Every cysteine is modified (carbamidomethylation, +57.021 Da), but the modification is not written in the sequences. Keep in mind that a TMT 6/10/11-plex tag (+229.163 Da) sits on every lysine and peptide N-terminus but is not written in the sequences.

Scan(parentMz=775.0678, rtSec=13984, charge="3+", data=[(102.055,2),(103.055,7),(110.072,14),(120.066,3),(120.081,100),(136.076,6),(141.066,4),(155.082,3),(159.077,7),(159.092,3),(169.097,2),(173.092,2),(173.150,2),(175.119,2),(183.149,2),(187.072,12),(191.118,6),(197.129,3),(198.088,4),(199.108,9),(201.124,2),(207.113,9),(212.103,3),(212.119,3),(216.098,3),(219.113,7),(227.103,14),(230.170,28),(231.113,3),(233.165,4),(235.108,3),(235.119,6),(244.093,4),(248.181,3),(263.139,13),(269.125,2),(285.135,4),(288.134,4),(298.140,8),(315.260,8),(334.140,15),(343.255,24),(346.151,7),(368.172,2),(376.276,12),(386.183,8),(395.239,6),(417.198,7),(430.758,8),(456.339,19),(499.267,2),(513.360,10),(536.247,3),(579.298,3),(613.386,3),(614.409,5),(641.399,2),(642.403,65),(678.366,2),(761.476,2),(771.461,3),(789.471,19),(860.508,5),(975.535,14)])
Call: IIGEFADAGASFITFHPEAT, 90%
PTMs: only the fixed ones | Molecular formula: C105[13C]4H160N23[15N]O32 | Precursor error: +3.5 ppm | Bonds covered: 9 of 19 | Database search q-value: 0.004 | Cleavage: one end was not made by the enzyme | Order taken from the database: A8-H16, P17-A19
Fragment annotation:
* 120.081 = immonium F
* 642.403 = b4
* 230.170 = whole tag
* 343.255 = b1
* 789.471 = b5
* 456.339 = b2
* 334.140 = int(GEF)
* 227.103 = int(PE)
* 975.535 = b7
* 110.072 = immonium H
* 187.072 = int(GE)
* 513.360 = b3
* 207.113 = int(SF-CO)
* 199.108 = int(PE-CO)
* 315.260 = a1
* 386.183 = int(TFH)
* 298.140 = int(PEA)
* 159.077 = int(AS)
* 417.198 = y4
* 219.113 = int(FA)
* 235.119 = int(HP)
* 191.118 = int(FA-CO)
* 614.409 = a4
* 860.508 = b6
* 244.093 = int(DAG)
* 198.088 = int(GAS-H2O)
* 285.135 = int(FH)
* 141.066 = int(AS-H2O)
* 235.108 = int(SF)
* 536.247 = y5-H2O
* 120.066 = y1
* 216.098 = int(GAS)
* 771.461 = b5-H2O
* 173.092 = y2-H2O
* 368.172 = int(TFH-H2O)
* 499.267 = int(ITFH)
* 761.476 = a5
* 102.055 = y1-H2O

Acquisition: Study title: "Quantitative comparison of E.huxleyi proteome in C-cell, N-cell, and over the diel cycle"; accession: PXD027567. Sample from Emiliania huxleyi. The protease here was trypsin. Instrument: Q Exactive HF; fragmentation: HCD.